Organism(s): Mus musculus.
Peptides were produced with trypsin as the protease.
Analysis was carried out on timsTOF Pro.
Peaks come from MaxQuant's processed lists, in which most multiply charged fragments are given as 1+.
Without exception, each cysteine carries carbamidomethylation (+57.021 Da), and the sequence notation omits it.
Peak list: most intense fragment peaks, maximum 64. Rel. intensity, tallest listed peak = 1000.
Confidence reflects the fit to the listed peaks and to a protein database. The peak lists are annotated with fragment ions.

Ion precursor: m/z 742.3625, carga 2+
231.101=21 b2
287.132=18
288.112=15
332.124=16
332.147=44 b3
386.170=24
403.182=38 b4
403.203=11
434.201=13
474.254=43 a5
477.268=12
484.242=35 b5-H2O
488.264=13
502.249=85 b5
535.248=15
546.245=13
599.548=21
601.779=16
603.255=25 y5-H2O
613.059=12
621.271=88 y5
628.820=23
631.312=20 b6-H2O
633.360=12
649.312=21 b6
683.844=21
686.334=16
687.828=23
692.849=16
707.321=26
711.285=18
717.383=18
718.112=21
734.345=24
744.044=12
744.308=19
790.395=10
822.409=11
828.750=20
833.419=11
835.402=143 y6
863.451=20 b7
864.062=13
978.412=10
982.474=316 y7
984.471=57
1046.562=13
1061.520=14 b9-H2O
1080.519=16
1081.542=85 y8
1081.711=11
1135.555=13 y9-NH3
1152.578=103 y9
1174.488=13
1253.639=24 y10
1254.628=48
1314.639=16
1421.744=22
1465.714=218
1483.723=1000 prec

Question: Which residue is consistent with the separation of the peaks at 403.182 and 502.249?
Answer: Peak-to-peak difference 99.067; matches valine (V), residue mass 99.068.

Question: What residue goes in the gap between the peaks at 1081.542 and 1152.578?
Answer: The gap amounts to 71.036; the matching residue is alanine (A) at residue mass 71.037.

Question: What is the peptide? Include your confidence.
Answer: TETAVFK(hib)SEEEK
Probability: 90%